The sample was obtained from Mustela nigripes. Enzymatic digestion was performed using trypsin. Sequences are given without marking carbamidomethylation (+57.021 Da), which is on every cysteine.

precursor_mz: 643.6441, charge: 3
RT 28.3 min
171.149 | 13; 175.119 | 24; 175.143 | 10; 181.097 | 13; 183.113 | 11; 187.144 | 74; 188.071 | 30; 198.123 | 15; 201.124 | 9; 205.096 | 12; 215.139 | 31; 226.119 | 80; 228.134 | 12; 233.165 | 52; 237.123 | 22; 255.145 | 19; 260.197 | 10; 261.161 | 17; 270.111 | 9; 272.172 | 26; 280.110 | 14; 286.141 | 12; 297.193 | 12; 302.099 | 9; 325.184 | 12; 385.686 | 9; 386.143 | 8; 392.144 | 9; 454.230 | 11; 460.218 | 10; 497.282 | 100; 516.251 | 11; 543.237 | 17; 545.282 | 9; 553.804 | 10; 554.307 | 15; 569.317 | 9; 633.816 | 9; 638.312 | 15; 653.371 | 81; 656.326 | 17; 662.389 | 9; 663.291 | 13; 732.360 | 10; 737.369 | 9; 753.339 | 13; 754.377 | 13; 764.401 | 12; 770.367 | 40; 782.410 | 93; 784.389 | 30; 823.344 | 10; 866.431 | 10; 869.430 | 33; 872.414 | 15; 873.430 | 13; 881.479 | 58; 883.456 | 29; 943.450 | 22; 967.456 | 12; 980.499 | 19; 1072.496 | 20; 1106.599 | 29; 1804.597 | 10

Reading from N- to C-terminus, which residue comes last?
Arginine, R.

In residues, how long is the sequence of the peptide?
Length: 17 residues.

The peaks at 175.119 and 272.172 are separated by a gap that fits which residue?
The observed gap, 97.053, agrees with the residue mass of proline (P), 97.053.

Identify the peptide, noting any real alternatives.
LFEDSACPQVEGVPQPR
Posterior probability: 0.99

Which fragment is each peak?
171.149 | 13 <?>; 175.119 | 24 <y1>; 175.143 | 10 <?>; 181.097 | 13 <?>; 183.113 | 11 <?>; 187.144 | 74 <?>; 188.071 | 30 <?>; 198.123 | 15 <int(PQ-CO)>; 201.124 | 9 <?>; 205.096 | 12 <?>; 215.139 | 31 <?>; 226.119 | 80 <int(PQ)>; 228.134 | 12 <int(QV)>; 233.165 | 52 <a2>; 237.123 | 22 <?>; 255.145 | 19 <y2-NH3>; 260.197 | 10 <?>; 261.161 | 17 <b2>; 270.111 | 9 <?>; 272.172 | 26 <y2>; 280.110 | 14 <?>; 286.141 | 12 <int(VEG)>; 297.193 | 12 <?>; 302.099 | 9 <?>; 325.184 | 12 <int(PQV)>; 385.686 | 9 <?>; 386.143 | 8 <?>; 392.144 | 9 <int(FED)>; 454.230 | 11 <int(PQVE)>; 460.218 | 10 <?>; 497.282 | 100 <y4>; 516.251 | 11 <?>; 543.237 | 17 <?>; 545.282 | 9 <y10-NH3 2+>; 553.804 | 10 <y10 2+>; 554.307 | 15 <?>; 569.317 | 9 <?>; 633.816 | 9 <y11 2+>; 638.312 | 15 <?>; 653.371 | 81 <y6>; 656.326 | 17 <?>; 662.389 | 9 <?>; 663.291 | 13 <b6>; 732.360 | 10 <?>; 737.369 | 9 <?>; 753.339 | 13 <?>; 754.377 | 13 <?>; 764.401 | 12 <y7-H2O>; 770.367 | 40 <y14 2+>; 782.410 | 93 <y7>; 784.389 | 30 <?>; 823.344 | 10 <b7>; 866.431 | 10 <?>; 869.430 | 33 <?>; 872.414 | 15 <?>; 873.430 | 13 <?>; 881.479 | 58 <y8>; 883.456 | 29 <?>; 943.450 | 22 <?>; 967.456 | 12 <?>; 980.499 | 19 <?>; 1072.496 | 20 <?>; 1106.599 | 29 <y10>; 1804.597 | 10 <?>

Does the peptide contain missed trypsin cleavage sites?
No missed sites.

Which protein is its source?
Histone H2A (LOC101686367, A0A8U0MTL4, Mustela putorius), residues 99 to 115 (other genes whose proteins hold it: 1).